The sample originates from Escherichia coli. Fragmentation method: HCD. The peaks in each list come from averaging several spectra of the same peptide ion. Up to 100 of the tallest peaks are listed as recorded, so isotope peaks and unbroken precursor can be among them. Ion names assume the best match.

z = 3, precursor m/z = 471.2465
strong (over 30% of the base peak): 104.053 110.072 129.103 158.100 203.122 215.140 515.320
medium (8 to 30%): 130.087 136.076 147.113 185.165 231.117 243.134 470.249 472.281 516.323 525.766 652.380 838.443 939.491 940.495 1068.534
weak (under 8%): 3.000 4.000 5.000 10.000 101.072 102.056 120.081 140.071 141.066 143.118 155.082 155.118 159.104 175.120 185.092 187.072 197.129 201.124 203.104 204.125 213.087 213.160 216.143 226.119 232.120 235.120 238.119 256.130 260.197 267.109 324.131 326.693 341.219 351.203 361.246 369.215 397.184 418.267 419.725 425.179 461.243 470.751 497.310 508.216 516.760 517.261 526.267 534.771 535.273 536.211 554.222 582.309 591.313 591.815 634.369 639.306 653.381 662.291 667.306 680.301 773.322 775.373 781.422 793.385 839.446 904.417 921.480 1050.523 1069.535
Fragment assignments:
147.113: y1 +K
260.197: y2 +L
361.246: y3 +T
418.267: y4 +G
515.320: y5 +P
652.380: y6 +H
326.693: y6(2+)
781.422: y7 +E
838.443: y8 +G
419.725: y8(2+)
939.491: y9 +T
1068.534: y10 +E
534.771: y10(2+)
591.313: y11(2+) +L
231.117: b2 +MV
129.103: y1-H2O
130.087: y1-NH3
201.124: y4-NH3(2+)
497.310: y5-H2O
634.369: y6-H2O
921.480: y9-H2O
461.243: y9-H2O(2+)
1050.523: y10-H2O
525.766: y10-H2O(2+)
582.309: y11-H2O(2+)
203.122: a2
155.082: internal PG
185.165: internal VL-CO
187.072: internal GE
197.129: internal TL-H2O
213.160: internal VL
215.140: internal TL
235.120: internal HP
238.119: internal PGT-H2O
243.134: internal LE
256.130: internal PGT
267.109: internal EH
324.131: internal GEH
369.215: internal PGTL
425.179: internal TGEH
102.056: E immonium
104.053: M immonium
110.072: H immonium
204.125: a2+i
216.143: internal TL+i
232.120: b2+i
516.323: y5+i
526.267: y10-H2O(2+)+i
535.273: y10(2+)+i
591.815: y11(2+)+i
653.381: y6+i
839.446: y8+i
940.495: y9+i
1069.535: y10+i
Peptide candidates: {"MVLETGEHPGTLK": 0.99}
Mods: none
Monoisotopic mass: 1410.7177 Da
Explained intensity: 77%
Bonds covered: 11 of 12
Order not fixed by the main ion series: M1-V2